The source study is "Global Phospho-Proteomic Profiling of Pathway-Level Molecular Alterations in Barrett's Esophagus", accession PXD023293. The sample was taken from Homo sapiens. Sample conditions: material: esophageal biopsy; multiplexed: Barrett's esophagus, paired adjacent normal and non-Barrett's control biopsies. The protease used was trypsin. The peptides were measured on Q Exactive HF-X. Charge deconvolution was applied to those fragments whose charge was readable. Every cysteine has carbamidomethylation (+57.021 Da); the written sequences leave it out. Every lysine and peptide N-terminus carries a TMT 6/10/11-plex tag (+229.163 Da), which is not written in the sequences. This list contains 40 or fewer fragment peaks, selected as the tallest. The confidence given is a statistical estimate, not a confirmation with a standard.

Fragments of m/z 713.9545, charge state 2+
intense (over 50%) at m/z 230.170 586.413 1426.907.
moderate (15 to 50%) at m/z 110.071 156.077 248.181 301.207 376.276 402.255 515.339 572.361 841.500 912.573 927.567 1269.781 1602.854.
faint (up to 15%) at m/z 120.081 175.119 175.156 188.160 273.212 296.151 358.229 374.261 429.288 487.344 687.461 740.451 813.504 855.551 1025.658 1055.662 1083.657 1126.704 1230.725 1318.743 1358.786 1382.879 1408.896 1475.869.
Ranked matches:
- ATLGPATPLK (confidence 99%)
Formula: C60[13C]8H117N13[15N]2O17 | Share of listed intensity explained: 66% | Backbone bonds with an ion: 7 of 9 | Source protein: Uncharacterized protein C6orf132 (C6orf132, Q5T0Z8) | Position in protein: 665-674 | Species: Homo sapiens | Order not shown by the fragments: P5-A6, P8-L9
Fragment matches: {"230.17": "cleaved tag", "273.21": "a1", "301.21": "b1", "374.26": "a2", "376.28": "y1", "402.26": "b2", "487.34": "a3", "515.34": "b3", "572.36": "b4", "586.41": "y3", "687.46": "y4", "740.45": "b6", "813.50": "a7", "841.50": "b7", "855.55": "y6", "912.57": "y7", "1025.66": "y8", "1126.70": "y9", "1426.91": "p"}